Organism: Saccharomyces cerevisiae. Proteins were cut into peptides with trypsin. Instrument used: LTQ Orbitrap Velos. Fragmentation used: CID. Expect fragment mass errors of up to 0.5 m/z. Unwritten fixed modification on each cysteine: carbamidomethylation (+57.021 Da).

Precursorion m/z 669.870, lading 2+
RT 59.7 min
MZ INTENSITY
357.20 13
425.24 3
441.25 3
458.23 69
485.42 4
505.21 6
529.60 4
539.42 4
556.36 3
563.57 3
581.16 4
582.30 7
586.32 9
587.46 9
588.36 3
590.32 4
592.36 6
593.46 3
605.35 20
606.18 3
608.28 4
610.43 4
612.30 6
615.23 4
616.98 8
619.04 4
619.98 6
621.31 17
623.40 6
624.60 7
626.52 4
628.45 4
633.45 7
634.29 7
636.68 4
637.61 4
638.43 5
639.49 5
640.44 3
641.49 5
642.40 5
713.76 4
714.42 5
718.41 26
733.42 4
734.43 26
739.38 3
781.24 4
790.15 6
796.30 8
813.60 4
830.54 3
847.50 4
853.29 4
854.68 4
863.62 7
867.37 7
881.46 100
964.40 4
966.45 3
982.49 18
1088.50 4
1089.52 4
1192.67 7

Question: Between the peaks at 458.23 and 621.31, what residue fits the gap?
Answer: The gap amounts to 163.08; the matching residue is tyrosine (Y) at residue mass 163.06.

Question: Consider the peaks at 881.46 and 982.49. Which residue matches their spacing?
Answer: It works out to 101.03, which fits threonine (T) (residue mass 101.05).

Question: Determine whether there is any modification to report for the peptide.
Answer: Nope.

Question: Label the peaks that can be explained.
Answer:
* 357.20 = y3
* 458.23 = y4
* 621.31 = y5
* 734.43 = y6
* 847.50 = y7
* 605.35 = b5
* 718.41 = b6
* 881.46 = b7
* 982.49 = b8
* 1192.67 = b10
* 441.25 = y4-NH3
* 830.54 = y7-NH3
* 606.18 = b5 iso1

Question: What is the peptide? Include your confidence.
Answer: YVTQILYTPLQ (confidence 0.99)

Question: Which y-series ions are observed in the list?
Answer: y3, y4, y5, y6 and y7.

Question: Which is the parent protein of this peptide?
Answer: SNF1 protein kinase subunit beta-3 (GAL83, Q04739), residues 407 to 417.

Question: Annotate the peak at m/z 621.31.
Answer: The signal at m/z 621.31 is annotated y5: the last 5 residues (YTPLQ), charge 1+.